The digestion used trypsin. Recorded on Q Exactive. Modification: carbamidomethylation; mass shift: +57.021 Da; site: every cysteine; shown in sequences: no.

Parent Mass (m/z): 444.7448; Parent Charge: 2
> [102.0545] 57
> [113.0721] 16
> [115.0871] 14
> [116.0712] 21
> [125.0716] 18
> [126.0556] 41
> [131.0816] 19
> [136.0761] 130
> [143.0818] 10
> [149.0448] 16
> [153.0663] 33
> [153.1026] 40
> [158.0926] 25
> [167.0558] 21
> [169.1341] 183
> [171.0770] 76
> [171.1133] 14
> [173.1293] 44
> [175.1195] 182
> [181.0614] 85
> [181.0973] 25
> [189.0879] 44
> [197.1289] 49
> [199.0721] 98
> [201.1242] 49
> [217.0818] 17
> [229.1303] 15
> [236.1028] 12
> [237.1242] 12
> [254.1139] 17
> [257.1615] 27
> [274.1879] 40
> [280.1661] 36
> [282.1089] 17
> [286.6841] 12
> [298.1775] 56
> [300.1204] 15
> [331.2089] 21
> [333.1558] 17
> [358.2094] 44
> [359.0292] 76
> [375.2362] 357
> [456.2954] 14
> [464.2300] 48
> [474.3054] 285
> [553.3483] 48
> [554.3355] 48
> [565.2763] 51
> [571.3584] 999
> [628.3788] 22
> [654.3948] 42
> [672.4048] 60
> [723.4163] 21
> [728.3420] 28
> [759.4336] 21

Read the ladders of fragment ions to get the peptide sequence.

Precursor neutral mass is 887.475 Da (m/z 444.7448, charge state 2+).

y series, C-terminal residue first, counted from water plus a proton (19.018):
y1 175.1195: +156.1017 = R
y2 274.1879: +99.0684 = V
y3 375.2362: +101.0483 = T
y4 474.3054: +99.0692 = V
y5 571.3584: +97.0530 = P
y6 672.4048: +101.0464 = T
y7 759.4336: +87.0288 = S
Step from the final y ion to the whole peptide (MH+): 129.05 = E

With a calculated mass of 887.471 Da, ESTPVTVR is the matched peptide.

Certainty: very strong
Ions assigned:
- 571.3584: y5
- 375.2362: y3
- 474.3054: y4
- 169.1341: int. PV-CO
- 175.1195: y1
- 199.0721: b2-H2O
- 672.4048: y6
- 102.0545: a1
- 298.1775: int. TPV
- 197.1289: int. PV
- 201.1242: int. VT
- 554.3355: y5-NH3
- 553.3483: y5-H2O
- 173.1293: int. VT-CO
- 189.0879: a2
- 358.2094: y3-NH3
- 654.3948: y6-H2O
- 274.1879: y2
- 280.1661: int. TPV-H2O
- 257.1615: y2-NH3
- 158.0926: y1-NH3
- 759.4336: y7
- 217.0818: b2
- 300.1204: b3-H2O
- 456.2954: y4-H2O